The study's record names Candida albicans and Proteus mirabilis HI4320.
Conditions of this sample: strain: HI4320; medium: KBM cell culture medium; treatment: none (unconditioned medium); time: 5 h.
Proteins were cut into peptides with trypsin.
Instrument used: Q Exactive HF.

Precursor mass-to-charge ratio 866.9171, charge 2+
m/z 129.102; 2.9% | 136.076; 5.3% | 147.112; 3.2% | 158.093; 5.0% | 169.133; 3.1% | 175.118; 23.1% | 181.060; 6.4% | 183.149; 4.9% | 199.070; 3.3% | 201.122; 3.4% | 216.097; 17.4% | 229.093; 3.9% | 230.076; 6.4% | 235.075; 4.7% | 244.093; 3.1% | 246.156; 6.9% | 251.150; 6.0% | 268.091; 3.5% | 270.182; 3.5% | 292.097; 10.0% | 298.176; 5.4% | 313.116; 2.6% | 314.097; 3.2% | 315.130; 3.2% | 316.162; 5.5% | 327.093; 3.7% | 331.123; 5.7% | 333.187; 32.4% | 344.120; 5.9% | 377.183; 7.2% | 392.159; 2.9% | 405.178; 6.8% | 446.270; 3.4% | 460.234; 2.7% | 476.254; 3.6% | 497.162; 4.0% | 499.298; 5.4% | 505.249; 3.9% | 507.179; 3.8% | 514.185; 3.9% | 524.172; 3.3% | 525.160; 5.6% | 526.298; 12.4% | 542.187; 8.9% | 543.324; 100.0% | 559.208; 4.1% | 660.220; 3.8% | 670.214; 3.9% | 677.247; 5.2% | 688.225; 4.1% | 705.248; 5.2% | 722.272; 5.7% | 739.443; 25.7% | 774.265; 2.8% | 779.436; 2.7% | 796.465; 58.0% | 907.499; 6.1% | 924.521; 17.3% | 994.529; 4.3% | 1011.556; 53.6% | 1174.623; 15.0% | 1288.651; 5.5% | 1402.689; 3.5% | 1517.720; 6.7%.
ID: SQDNNYSQGPVPISAR, very strong
Modifications: none
Bond coverage: 13 of 15
Species: Proteus mirabilis
Observed mass: 1731.820 Da
Peak labels:
ion	m/z
Y immonium	136.076
y_1-NH3	158.093
y_1	175.118
b_2-NH3	199.070
int IS	201.122
b_2	216.097
int NN	229.093
int DN	230.076
int QD	244.093
y_2	246.156
int PIS	298.176
b_3-H2O	313.116
b_3-NH3	314.097
y_3-NH3	316.162
b_3	331.123
y_3	333.187
int DNN	344.120
y_4	446.270
int DNNY	507.179
y_5-NH3	526.298
b_5-NH3	542.187
y_5	543.324
b_5	559.208
b_6-NH3	705.248
b_6	722.272
y_7	739.443
y_8-NH3	779.436
y_8	796.465
y_9-NH3	907.499
y_9	924.521
y_10-NH3	994.529
y_10	1011.556
y_11	1174.623
y_12	1288.651
y_14	1517.720